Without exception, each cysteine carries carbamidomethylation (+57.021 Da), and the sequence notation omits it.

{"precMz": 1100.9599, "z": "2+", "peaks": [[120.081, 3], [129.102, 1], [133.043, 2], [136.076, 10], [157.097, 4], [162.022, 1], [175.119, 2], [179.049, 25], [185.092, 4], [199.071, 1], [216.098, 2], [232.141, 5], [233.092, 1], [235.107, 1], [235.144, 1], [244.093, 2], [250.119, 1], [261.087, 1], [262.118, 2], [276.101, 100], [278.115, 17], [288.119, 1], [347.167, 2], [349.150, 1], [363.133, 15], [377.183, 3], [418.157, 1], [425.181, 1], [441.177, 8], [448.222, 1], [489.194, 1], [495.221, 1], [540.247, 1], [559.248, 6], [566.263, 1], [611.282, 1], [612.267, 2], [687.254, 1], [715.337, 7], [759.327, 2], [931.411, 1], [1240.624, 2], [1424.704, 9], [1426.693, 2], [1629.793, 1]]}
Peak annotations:
m/z 179.049: y1
m/z 276.101: y2
m/z 363.133: y3
m/z 278.115: b2
m/z 441.177: b3
m/z 540.247: b4
m/z 611.282: b5
m/z 261.087: b2-NH3
m/z 250.119: a2
m/z 157.097: int(SP-CO)
m/z 185.092: int(SP)
m/z 216.098: int(NE-CO)
m/z 235.107: int(FS)
m/z 244.093: int(NE)
m/z 262.118: int(NF)
m/z 288.119: int(SEA)
m/z 349.150: int(NFS)
m/z 377.183: int(NYV)
m/z 418.157: int(SSNE)
m/z 425.181: int(YNF)
m/z 448.222: int(NYVA)
m/z 120.081: imm. F
m/z 133.043: imm. C(cam)
m/z 136.076: imm. Y
Interpretation: YNYVASSNESEAVYNFSPC, good
Mods: only the fixed ones | Precursor mass error: -0.1 ppm | Cleavages seen: 7 of 18 | Precursor neutral mass: 2199.905 Da | Cleavage: one end was not made by the enzyme | Order taken from the database: Y1-N2, S6-F16

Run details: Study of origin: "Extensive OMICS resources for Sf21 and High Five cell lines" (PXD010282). Organisms in this study: Spodoptera frugiperda and Trichoplusia ni. Recorded for this sample: strain: Sf21; material: cells; extract: tryptic peptides, high pH reversed-phase prefractionated; method: MaxQuant Andromeda peak list, HCD FTMS. Digestion protease: trypsin. The peak lists were processed by MaxQuant, which moves fragments of known charge to their 1+ m/z.